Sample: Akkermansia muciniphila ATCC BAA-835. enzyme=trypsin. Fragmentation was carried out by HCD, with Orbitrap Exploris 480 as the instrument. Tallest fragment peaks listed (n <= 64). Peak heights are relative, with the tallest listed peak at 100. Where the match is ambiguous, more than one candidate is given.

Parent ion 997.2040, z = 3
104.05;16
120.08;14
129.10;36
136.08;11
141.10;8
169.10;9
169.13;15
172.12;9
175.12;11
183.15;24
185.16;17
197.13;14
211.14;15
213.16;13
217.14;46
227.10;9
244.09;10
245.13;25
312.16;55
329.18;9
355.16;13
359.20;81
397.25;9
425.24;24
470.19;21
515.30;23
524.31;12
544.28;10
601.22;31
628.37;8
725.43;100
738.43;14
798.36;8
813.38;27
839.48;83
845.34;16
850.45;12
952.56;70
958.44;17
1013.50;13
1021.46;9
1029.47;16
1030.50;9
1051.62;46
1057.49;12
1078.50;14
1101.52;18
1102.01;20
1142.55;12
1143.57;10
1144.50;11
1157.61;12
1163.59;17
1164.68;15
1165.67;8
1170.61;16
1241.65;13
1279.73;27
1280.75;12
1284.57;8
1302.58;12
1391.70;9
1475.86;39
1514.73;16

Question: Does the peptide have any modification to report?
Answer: Negative.

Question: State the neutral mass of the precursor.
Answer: 2988.590 Da. Working: subtract the proton mass 1.00728 from the m/z, then multiply by 3.

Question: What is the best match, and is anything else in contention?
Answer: {"IVPEQDMPFLADGTPVDIVLNPLGVPSR": 0.90}

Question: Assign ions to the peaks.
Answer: [(104.05, "immonium M"), (120.08, "immonium F"), (169.13, "int VP-CO"), (175.12, "y1"), (183.15, "int PL-CO"), (185.16, "a2"), (197.13, "int VP"), (211.14, "int PL"), (213.16, "b2"), (227.10, "int PE"), (244.09, "int QD"), (312.16, "int PVD"), (355.16, "int PEQ"), (359.20, "y3"), (425.24, "int PVDI"), (470.19, "int PEQD"), (515.30, "y5"), (524.31, "int PVDIV"), (544.28, "int PFLAD"), (628.37, "y6"), (725.43, "y7"), (738.43, "y14^2+"), (813.38, "b7"), (839.48, "y8"), (952.56, "y9"), (1051.62, "y10"), (1057.49, "b9"), (1170.61, "b10"), (1279.73, "y12"), (1475.86, "y14"), (1514.73, "b14")]

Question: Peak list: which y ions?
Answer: y1, y3, y5, y6, y7, y8, y9, y10, y12 and y14.